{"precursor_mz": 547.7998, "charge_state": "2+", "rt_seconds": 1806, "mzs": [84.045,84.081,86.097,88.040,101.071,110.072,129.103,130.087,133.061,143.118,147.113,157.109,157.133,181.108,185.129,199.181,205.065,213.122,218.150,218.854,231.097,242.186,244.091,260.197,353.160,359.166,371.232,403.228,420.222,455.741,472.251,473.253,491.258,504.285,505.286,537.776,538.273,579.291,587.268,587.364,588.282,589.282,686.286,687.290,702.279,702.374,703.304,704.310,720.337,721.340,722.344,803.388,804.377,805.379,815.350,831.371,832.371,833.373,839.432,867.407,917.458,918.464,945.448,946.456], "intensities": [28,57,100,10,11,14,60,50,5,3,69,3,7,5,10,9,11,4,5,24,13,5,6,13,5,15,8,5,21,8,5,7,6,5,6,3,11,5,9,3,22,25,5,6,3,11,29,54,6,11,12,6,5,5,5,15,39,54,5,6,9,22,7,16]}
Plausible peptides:
#1 LAAHDALGGAAK [0.99]
PTMs: none | Elemental formula: C47H79N15O15 | Monoisotopic mass: 1093.5880 Da | Mass error: -2.7 ppm | Cleavages seen: 8 of 11 | Precursor neutral mass: 1093.585 Da
Interpreted peaks: 86.10: imm(L/I) | 147.11: y1 | 129.10: y1-H2O | 84.08: imm(K-NH3) | 130.09: y1-NH3 | 420.22: y9(2+) | 110.07: imm(H) | 702.37: y8 | 185.13: b2 | 88.04: imm(D) | 455.74: y10(2+) | 157.13: a2 | 491.26: y11(2+) | 839.43: y9 | 403.23: y5 | 218.15: y2 | 579.29: b6

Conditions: Organism(s): Drosophila melanogaster. Protein digestion was performed with trypsin. Spectra were acquired by HCD fragmentation; the instrument was Q Exactive HF.